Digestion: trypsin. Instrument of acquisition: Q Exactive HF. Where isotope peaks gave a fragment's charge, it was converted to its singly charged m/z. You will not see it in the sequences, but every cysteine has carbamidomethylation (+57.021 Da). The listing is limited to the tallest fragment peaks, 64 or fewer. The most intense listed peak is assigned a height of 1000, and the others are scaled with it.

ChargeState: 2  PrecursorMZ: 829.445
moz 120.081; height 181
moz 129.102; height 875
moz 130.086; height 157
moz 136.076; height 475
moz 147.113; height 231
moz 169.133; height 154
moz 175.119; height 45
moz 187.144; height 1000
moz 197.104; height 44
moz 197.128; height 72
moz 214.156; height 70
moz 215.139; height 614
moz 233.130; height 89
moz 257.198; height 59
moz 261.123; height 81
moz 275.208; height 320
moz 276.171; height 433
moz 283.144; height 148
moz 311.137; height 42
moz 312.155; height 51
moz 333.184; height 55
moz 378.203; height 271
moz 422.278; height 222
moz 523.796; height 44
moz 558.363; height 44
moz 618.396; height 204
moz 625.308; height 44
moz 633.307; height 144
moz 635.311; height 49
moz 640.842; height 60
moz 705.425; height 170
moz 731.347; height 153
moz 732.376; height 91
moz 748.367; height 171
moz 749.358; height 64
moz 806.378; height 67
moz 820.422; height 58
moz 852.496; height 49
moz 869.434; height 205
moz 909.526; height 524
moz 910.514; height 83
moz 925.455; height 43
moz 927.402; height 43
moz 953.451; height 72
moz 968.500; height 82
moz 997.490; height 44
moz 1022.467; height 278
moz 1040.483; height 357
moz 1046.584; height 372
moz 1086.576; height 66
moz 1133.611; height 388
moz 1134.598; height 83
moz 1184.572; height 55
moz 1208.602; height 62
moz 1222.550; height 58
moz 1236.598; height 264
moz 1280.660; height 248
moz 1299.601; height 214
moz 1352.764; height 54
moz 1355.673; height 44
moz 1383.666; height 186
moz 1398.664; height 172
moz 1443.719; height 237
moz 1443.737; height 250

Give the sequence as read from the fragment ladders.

The precursor sits at m/z 829.445 with charge 2+, so the neutral mass is 1656.875 Da.

y ions: C-terminus first, starting mass water plus a proton (19.018):
y1 147.113: +128.095 = K
y2 275.208: +128.095 = K
y3 422.278: +147.070 = F
y5 618.396: +196.118 = a gap, perhaps P + V
y6 705.425: +87.029 = S
y7 852.496: +147.071 = F
y8 909.526: +57.030 = G
y9 1046.584: +137.058 = H
y10 1133.611: +87.027 = S
y11 1280.660: +147.049 = F
y12 1443.737: +163.077 = Y
How far from the last y ion to MH+? 214.15 = a gap, perhaps L/I + T

b series from the N-terminal end, starting value H+ (1.007):
b2 215.139: +214.132 = a gap, perhaps L/I + T
b3 378.203: +163.064 = Y
b? 749.358: +371.155 = residues left unassigned
b? 806.378: +57.020 = G
b? 953.451: +147.073 = F
b? 1040.483: +87.032 = S
b? 1236.598: +196.115 = a gap, perhaps P + V
b? 1383.666: +147.068 = F
From the last b ion to the whole peptide (MH+ - H2O): 256.21 = a mass that would fit K + K

These singly charged ions give only part of the sequence: (214.132 Da)YFSHGFS(196.115 Da)FKK.

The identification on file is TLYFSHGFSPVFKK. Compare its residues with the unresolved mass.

214.132 Da is TL, whose residues add up to 214.132.
196.115 Da is PV, whose residues add up to 196.121.
The peptide's calculated mass is 1656.866 Da.

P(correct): 90%
Fragment ions:
m/z 120.08: imm F
m/z 129.10: y1-H2O
m/z 130.09: y1-NH3
m/z 136.08: imm Y
m/z 147.11: y1
m/z 187.14: a2
m/z 197.13: b2-H2O
m/z 215.14: b2
m/z 257.20: y2-H2O
m/z 275.21: y2
m/z 276.17: internal FK
m/z 283.14: internal YF-CO
m/z 311.14: internal YF
m/z 378.20: b3
m/z 422.28: y3
m/z 523.80: y9^2
m/z 618.40: y5
m/z 640.84: y11^2
m/z 705.43: y6
m/z 731.35: b6-H2O
m/z 749.36: b6
m/z 806.38: b7
m/z 820.42: parent-H2O^2
m/z 852.50: y7
m/z 909.53: y8
m/z 925.46: a8
m/z 953.45: b8
m/z 1022.47: b9-H2O
m/z 1040.48: b9
m/z 1046.58: y9
m/z 1133.61: y10
m/z 1208.60: a11
m/z 1236.60: b11
m/z 1280.66: y11
m/z 1355.67: a12
m/z 1383.67: b12
m/z 1443.74: y12